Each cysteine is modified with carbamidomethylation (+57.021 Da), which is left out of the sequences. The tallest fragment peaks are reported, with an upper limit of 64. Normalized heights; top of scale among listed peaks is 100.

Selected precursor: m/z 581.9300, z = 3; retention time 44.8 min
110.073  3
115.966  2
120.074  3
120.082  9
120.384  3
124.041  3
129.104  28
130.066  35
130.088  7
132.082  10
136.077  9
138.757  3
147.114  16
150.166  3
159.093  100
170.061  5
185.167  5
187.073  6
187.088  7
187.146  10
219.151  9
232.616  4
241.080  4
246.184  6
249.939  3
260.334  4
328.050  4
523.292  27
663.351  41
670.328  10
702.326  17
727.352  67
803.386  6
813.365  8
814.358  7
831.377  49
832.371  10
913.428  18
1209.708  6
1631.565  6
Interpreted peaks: 147.114 y1 +K, 246.184 y2 +V, 523.292 y5 +GGY, 670.328 y6 +M(+15.99), 727.352 y7 +G, 913.428 y8 +W, 702.326 b6, 831.377 b7 +E, 129.104 y1-H2O, 130.088 y1-NH3, 663.351 y7-CH4SO, 813.365 b7-H2O, 187.073 int GE, 136.077 imm(Y), 159.093 imm(W)
Assignment: KNSWGEEWGM(+15.99)GGYVK
Confidence: fairly high
Mods: oxidation on M10 | Molecular formula: C78H110N20O24S | Calculated monoisotopic mass: 1742.7723 Da | Mass error: -2.3 ppm | Intensity explained: 71% | Source protein: Procathepsin L (CTSL, P07711) | Order taken from the database: K1-E6, G11-Y13

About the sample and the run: The biological material was derived from Homo sapiens. Peptide fragmentation: HCD.